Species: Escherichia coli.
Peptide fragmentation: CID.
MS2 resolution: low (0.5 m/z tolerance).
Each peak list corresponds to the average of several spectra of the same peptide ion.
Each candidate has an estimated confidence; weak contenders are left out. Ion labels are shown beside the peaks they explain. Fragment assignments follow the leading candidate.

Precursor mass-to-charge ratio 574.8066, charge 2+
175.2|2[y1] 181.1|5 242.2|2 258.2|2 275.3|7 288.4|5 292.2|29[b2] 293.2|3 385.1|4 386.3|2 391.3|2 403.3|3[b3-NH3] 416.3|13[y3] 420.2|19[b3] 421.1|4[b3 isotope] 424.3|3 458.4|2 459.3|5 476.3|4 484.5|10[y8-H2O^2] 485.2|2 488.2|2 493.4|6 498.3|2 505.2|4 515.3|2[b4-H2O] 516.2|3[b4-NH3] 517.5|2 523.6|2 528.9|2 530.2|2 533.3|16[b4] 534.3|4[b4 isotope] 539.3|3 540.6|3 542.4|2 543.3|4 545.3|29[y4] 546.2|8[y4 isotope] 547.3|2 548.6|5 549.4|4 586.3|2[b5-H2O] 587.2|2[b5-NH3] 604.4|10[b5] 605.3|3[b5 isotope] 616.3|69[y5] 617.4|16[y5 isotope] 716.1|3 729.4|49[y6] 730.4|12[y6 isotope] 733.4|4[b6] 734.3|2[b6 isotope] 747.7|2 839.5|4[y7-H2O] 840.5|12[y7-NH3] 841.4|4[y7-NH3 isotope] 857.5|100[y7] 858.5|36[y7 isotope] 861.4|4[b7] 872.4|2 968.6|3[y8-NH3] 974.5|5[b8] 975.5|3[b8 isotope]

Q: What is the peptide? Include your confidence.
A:
* YQQLAEQLR (0.99)

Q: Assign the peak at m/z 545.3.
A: m/z 545.3 corresponds to y4, i.e. the last 4 residues (EQLR), charge 1+.

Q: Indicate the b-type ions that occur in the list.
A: b2, b3, b4, b5, b6, b7 and b8.